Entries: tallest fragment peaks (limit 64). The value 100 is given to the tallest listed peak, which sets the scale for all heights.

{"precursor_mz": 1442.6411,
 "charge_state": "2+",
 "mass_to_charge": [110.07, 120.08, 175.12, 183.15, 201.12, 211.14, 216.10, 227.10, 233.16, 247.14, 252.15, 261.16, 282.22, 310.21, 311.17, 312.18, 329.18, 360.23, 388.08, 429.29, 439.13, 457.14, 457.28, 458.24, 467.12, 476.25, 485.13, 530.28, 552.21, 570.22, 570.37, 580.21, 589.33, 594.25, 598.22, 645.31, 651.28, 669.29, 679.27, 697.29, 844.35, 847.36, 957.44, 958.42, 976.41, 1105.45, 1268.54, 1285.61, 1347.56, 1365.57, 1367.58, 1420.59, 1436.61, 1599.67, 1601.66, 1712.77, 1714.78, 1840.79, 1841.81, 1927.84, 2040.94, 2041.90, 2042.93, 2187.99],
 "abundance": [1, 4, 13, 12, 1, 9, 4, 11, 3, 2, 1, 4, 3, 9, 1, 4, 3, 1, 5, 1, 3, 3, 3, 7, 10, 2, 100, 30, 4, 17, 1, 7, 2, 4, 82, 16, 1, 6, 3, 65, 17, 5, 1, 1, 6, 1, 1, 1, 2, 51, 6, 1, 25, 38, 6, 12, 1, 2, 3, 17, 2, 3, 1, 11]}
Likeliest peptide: C(+39.99)DEPLVFLSQIYAPYEESDDAFHR
Conf.: 70%
Runners-up: none found
Fragment ions: 110.07 is imm H; 120.08 is imm F; 175.12 is y1; 183.15 is int(PL-CO); 201.12 is int(LS); 211.14 is int(PL); 216.10 is int(SQ); 227.10 is int(EP); 233.16 is int(FL-CO); 247.14 is int(VF); 261.16 is int(FL); 310.21 is int(PLV); 311.17 is int(LSQ-H2O); 312.18 is y2; 329.18 is int(LSQ); 360.23 is int(LVF); 388.08 is b3; 457.14 is a4; 457.28 is int(PLVF); 467.12 is b4-H2O; 476.25 is int(FLSQ); 485.13 is b4; 530.28 is y4; 570.22 is a5; 570.37 is int(PLVFL); 580.21 is b5-H2O; 598.22 is b5; 645.31 is y5; 669.29 is a6; 679.27 is b6-H2O; 697.29 is b6; 844.35 is b7; 957.44 is b8; 976.41 is y8; 1105.45 is y9; 1285.61 is b11; 1347.56 is y11-H2O; 1365.57 is y11; 1436.61 is y12; 1599.67 is y13; 1712.77 is y14; 1927.84 is y16; 2040.94 is y17; 2187.99 is y18

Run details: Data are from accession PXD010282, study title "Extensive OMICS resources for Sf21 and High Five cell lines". Organisms in this study: Spodoptera frugiperda and Trichoplusia ni. Conditions of this sample: strain: Sf21; material: cells; extract: tryptic peptides, high pH reversed-phase prefractionated; method: MaxQuant Andromeda peak list, HCD FTMS. Enzyme used for proteolysis: trypsin. Fragments with a clear isotope pattern were recalculated as singly charged ions.